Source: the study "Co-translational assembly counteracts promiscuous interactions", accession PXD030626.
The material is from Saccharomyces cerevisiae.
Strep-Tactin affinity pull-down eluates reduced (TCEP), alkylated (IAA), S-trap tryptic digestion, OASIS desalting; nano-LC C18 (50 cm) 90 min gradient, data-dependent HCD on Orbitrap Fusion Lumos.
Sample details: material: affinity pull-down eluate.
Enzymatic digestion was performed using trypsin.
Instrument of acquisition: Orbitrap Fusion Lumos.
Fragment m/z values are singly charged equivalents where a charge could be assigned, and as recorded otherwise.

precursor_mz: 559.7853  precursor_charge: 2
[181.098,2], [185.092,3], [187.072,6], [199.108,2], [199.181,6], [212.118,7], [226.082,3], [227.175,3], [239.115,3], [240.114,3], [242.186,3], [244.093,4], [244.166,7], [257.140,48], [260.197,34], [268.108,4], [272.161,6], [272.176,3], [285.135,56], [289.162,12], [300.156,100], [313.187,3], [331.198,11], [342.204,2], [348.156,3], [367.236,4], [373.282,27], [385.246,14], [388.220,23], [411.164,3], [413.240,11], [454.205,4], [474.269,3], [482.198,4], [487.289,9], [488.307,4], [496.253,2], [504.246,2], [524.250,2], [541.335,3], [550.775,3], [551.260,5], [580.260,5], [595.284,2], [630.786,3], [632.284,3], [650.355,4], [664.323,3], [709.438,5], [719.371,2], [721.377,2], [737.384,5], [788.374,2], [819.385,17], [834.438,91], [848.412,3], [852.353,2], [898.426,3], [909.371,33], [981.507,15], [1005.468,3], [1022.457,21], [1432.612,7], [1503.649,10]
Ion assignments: 331.198 y3 +PSK, 388.220 y4 +G, 487.289 y5 +V, 650.355 y6 +Y, 737.384 y7 +S, 834.438 y8 +P, 981.507 y9 +F, 285.135 b2 +HF, 632.284 b5 +PSY, 788.374 b7 +VG, 313.187 y3-H2O, 719.371 y7-H2O, 257.140 a2, 348.156 int(PSY), 504.246 int(PSYVG)
Call: HFPSYVGPSK
Estimated confidence: very strong
Modifications: none
Calculated monoisotopic mass: 1117.5556 Da
Precursor error: +0.4 ppm
Source protein: Trafficking protein particle complex II-specific subunit 120 (TRS120, Q04183)
Taxon: Saccharomyces cerevisiae
Precursor neutral mass: 1117.556 Da
Order not shown by the fragments: P8-K10